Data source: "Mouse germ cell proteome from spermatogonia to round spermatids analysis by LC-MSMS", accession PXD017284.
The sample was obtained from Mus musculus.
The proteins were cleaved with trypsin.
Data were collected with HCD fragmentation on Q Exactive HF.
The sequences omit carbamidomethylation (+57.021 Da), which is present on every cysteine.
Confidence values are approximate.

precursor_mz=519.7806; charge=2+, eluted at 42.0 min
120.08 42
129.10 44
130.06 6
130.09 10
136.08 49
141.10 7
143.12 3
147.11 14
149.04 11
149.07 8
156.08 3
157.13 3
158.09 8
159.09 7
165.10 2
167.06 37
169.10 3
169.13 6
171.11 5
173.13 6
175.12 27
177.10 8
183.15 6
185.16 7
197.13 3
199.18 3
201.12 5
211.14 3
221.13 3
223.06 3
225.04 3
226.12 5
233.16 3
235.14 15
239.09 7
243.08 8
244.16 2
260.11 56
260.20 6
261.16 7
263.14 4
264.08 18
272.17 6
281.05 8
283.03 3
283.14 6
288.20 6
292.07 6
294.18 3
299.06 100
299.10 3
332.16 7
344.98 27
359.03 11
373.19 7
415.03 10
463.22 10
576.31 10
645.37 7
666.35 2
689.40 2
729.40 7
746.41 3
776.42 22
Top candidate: VYSLLSSNR
Certainty: high, 99%
Formula: C45H75N13O15 | Monoisotopic mass: 1037.5506 Da | Mass error: -3.8 ppm | Matched intensity: 21% | Bond coverage: 5 of 8 | From protein: Kelch-like protein 22 (Klhl22, Q99JN2) | Taxon: Mus musculus
Peak assignments:
mz,ion
136.08,immonium Y
158.09,y1-NH3
175.12,y1
235.14,a2
263.14,b2
332.16,b3-H2O
463.22,y4
576.31,y5
689.40,y6
776.42,y7